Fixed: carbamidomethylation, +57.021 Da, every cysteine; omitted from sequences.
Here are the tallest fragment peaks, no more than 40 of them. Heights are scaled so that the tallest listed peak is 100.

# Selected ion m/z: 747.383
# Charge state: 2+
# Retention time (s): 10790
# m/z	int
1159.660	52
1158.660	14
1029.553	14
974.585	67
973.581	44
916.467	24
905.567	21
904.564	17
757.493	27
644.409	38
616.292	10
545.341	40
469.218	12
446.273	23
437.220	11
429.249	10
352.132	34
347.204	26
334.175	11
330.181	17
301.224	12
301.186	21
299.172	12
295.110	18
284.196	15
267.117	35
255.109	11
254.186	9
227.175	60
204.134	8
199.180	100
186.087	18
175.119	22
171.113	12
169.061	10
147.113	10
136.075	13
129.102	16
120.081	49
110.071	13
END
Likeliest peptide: MYGILPWNAFPGK, probability 99%
Mods: none
Elemental formula: C73H104N16O16S
Monoisotopic mass: 1492.7537 Da
Matched intensity: 29%
Bonds covered: 7 of 12
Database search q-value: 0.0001
From protein: Myelin proteolipid protein (PLP1, P47790)
Protein positions: 206-218
Taxon: Taeniopygia guttata
Explained peaks:
m/z 147.113: y(1)
m/z 204.134: y(2)
m/z 301.186: y(3)
m/z 916.467: y(8)
m/z 1029.553: y(9)
m/z 295.110: b(2)
m/z 352.132: b(3)
m/z 129.102: y(1)-H2O
m/z 267.117: a(2)
m/z 284.196: int GIL
m/z 334.175: int YGI
m/z 469.218: int PWNA
m/z 120.081: immonium F
m/z 136.075: immonium Y

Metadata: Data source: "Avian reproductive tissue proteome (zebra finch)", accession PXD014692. Origin (species): Taeniopygia guttata. Experimental condition: run type: fraction series; extract: RIPA buffer protein extract, SDS-PAGE in-gel tryptic digest. The proteins were cleaved with trypsin. Instrument: Q Exactive; fragmentation: HCD.